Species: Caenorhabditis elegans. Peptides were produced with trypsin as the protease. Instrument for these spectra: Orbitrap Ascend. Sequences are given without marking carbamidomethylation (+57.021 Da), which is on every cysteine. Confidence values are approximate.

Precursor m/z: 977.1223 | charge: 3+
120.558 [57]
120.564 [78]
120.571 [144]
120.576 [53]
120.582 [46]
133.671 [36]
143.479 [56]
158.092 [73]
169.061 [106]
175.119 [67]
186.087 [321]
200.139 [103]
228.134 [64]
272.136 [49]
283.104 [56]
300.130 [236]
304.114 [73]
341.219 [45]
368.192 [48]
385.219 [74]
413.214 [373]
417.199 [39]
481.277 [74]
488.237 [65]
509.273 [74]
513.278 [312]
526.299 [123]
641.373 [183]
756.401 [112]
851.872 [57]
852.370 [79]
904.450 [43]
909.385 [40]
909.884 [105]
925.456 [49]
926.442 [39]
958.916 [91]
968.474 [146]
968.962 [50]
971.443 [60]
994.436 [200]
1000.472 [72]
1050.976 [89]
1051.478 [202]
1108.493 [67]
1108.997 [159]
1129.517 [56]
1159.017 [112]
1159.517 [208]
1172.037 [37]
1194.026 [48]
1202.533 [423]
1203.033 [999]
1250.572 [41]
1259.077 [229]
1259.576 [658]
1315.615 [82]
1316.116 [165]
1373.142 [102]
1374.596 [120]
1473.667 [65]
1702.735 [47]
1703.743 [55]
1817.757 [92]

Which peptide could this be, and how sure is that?
NANLISTDIAVDNDVNMEEDDKPGPSR
P(correct): 0.99

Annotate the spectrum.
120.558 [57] ?
120.564 [78] ?
120.571 [144] ?
120.576 [53] ?
120.582 [46] ?
133.671 [36] ?
143.479 [56] ?
158.092 [73] a2
169.061 [106] b2-NH3
175.119 [67] y1
186.087 [321] b2
200.139 [103] int. NL-CO
228.134 [64] int. NL
272.136 [49] a3
283.104 [56] b3-NH3
300.130 [236] b3
304.114 [73] int. STD
341.219 [45] int. NLI
368.192 [48] ?
385.219 [74] a4
413.214 [373] b4
417.199 [39] int. ISTD
481.277 [74] ?
488.237 [65] ?
509.273 [74] b5-NH3
513.278 [312] y5
526.299 [123] b5
641.373 [183] y6
756.401 [112] y7
851.872 [57] y15^2
852.370 [79] y15^2 isotope
904.450 [43] ?
909.385 [40] y16^2
909.884 [105] ?
925.456 [49] b9-NH3
926.442 [39] ?
958.916 [91] y17^2
968.474 [146] ?
968.962 [50] ?
971.443 [60] parent-NH3^3
994.436 [200] y18^2
1000.472 [72] y9
1050.976 [89] y19^2
1051.478 [202] y19^2 isotope
1108.493 [67] y20^2
1108.997 [159] y20^2 isotope
1129.517 [56] y10
1159.017 [112] y21^2
1159.517 [208] y21^2 isotope
1172.037 [37] ?
1194.026 [48] y22-NH3^2
1202.533 [423] y22^2
1203.033 [999] y22^2 isotope
1250.572 [41] y23-NH3^2
1259.077 [229] y23^2
1259.576 [658] y23^2 isotope
1315.615 [82] y24^2
1316.116 [165] y24^2 isotope
1373.142 [102] ?
1374.596 [120] y12
1473.667 [65] y13
1702.735 [47] y15
1703.743 [55] y15 isotope
1817.757 [92] y16